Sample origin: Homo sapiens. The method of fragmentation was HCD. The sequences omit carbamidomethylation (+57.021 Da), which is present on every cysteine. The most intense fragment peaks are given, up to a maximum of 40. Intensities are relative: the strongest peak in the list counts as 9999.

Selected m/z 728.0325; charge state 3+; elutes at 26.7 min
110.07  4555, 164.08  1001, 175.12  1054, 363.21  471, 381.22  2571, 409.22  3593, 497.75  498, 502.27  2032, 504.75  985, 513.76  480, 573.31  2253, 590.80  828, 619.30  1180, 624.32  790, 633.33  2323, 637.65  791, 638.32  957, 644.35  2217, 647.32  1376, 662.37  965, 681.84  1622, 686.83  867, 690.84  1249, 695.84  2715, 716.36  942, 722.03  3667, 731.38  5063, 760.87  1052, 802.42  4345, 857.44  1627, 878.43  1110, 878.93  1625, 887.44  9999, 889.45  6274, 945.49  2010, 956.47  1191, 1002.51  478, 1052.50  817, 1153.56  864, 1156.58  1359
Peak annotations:
imm H: 110.07
y1: 175.12
a4: 381.22
b4: 409.22
y5: 502.27
y11-18^2: 504.75
y11^2: 513.76
y6: 573.31
y13^2: 590.80
y14^2: 619.30
y20^3: 637.65
b13-18^2: 638.32
y7: 644.35
b13^2: 647.32
b6: 662.37
b14-18^2: 681.84
b14^2: 690.84
p-18^3: 722.03
y8: 731.38
y17^2: 760.87
y9: 802.42
y19-18^2: 878.43
y19-17^2: 878.93
y19^2: 887.44
y10: 889.45
b9: 945.49
b10: 1002.51
b12: 1156.58
Sequence: ASLHPRPGEGPGHSASAAGAQAR
Probability correct: 99%
Modifications: none; Elemental formula: C90H144N34O30; Source protein: Zinc finger protein 219 (ZNF219, Q9P2Y4); Protein positions: 450-472; Protein's organism: Homo sapiens; Neutral mass: 2181.076 Da; Residues whose order the peaks leave open: A1-L3, P5-R6, P7-E9, P11-G12, G19-A22